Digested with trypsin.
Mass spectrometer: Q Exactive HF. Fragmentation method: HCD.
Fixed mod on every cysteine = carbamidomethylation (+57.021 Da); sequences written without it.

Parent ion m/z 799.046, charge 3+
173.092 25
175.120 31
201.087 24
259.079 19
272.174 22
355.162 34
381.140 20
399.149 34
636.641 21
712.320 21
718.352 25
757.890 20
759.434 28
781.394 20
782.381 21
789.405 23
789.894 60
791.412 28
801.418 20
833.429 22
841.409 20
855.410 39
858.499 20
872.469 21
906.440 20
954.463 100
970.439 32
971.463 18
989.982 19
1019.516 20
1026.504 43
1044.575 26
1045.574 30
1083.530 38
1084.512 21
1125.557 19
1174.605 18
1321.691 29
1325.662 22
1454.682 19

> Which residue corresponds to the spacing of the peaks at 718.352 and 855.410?
Gap 137.058: histidine (H), residue mass 137.059.

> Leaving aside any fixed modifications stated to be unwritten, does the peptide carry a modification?
Modifications to report: none.

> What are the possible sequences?
EATDAPEQVEEILDHSEQQAR
Certainty: very high
Other contenders: none found

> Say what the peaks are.
173.092 is a2, 175.120 is y1, 201.087 is b2, 355.162 is internal PEQ, 399.149 is b4-H2O, 712.320 is internal PEQVEE, 718.352 is y6, 841.409 is y14(2+), 855.410 is y7, 954.463 is y16(2+), 970.439 is y8, 989.982 is y17(2+), 1083.530 is y9, 1325.662 is y11, 1454.682 is y12

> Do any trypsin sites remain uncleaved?
Missed cleavages: none.

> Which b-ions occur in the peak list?
b2.

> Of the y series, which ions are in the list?
y1, y6, y7, y8, y9, y11, y12, y14, y16 and y17.